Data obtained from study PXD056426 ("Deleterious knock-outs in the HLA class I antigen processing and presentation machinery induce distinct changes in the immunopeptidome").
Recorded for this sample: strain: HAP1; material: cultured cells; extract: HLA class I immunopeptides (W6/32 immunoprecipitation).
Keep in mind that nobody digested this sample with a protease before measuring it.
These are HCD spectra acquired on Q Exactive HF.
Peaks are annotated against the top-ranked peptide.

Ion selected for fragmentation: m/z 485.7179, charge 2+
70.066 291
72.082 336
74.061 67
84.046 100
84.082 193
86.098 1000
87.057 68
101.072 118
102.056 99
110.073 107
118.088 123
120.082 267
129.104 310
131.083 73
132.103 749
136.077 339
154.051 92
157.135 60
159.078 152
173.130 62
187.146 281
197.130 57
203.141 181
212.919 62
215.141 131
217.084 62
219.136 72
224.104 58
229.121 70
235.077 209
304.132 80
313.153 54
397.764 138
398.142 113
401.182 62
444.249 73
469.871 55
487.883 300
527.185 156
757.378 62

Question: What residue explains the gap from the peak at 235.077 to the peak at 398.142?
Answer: For a gap of 163.065, the match is tyrosine (Y), with residue mass 163.063.

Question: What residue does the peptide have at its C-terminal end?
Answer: Leucine or isoleucine [L/I].

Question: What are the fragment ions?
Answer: 132.103 y1 +L, 203.141 y2 +A, 444.249 y5 +PGS, 235.077 b2 +SM(+15.99), 398.142 b3 +Y, 527.185 b4 +E, 131.083 int SA-CO, 159.078 int SA, 313.153 int PGSA, 70.066 imm. P, 84.046 imm. E-H2O, 86.098 imm. L/I, 102.056 imm. E, 136.077 imm. Y

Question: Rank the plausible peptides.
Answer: SM(+15.99)YEPGSAL
Est. probability: 99%
Other possibilities: -

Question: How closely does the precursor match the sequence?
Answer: Using the theoretical m/z of 485.7130, one obtains an error of +10.2 ppm.

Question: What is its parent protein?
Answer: ARF GTPase-activating protein GIT1 (GIT1, Q9Y2X7), residues 508 to 516.